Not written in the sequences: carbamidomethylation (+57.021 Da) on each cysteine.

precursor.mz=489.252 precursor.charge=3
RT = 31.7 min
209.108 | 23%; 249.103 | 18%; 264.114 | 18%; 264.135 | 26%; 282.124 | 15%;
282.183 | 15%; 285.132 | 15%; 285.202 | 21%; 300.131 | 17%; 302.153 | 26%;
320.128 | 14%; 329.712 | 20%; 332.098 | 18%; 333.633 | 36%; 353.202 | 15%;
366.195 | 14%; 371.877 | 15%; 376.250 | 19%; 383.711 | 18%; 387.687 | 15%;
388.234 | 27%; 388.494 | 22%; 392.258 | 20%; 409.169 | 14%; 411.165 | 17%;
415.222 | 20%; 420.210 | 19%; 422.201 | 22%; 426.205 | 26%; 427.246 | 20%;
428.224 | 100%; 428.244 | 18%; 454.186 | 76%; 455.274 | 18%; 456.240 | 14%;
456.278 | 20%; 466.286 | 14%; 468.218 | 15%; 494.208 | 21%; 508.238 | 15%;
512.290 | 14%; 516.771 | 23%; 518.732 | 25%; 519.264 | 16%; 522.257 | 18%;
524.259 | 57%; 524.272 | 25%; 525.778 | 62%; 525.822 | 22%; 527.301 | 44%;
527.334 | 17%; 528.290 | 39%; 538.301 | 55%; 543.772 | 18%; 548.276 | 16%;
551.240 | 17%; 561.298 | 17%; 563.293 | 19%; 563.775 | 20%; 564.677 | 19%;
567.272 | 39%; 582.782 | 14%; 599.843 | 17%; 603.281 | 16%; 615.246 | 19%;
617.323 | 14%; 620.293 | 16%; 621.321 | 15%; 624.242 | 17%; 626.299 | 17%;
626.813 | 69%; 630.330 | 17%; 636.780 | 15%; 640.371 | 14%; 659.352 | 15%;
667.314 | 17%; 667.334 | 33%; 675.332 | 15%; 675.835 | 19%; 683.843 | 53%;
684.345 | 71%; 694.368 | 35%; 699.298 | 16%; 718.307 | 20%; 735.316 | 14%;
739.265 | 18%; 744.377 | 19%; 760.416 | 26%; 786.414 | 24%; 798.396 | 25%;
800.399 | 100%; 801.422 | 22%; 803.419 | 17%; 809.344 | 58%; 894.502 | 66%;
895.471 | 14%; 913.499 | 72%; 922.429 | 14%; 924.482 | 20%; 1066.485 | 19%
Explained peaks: y4 428.224, y5 527.301, y6 640.371, y7 800.399, y8 913.499, y9²⁺ 525.778, y10²⁺ 561.298, y11²⁺ 626.813, y12²⁺ 683.843, b10²⁺ 548.276, y8-H2O 895.471, y9-H2O²⁺ 516.771, y12-NH3²⁺ 675.332, b7-NH3 809.344, b8-NH3 922.429, b11-H2O²⁺ 582.782, internal NMAH 454.186, y12-NH3²⁺ M+1 675.835, y12²⁺ M+1 684.345
Peptide matches:
1. VNMAHLCIVGSHK, probability 0.99
Calculated monoisotopic mass: 1464.7330 Da; Intensity explained: 33%; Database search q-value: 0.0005; Measured neutral mass: 1464.734 Da; Order not fixed by the main ion series: S11-K13

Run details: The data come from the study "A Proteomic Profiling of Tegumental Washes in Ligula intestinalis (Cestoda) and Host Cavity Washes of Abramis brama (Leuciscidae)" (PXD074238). Recorded for this sample: extract: PBS wash with protease inhibitors. Peptides were generated by digestion with trypsin. Data acquired on timsTOF Pro.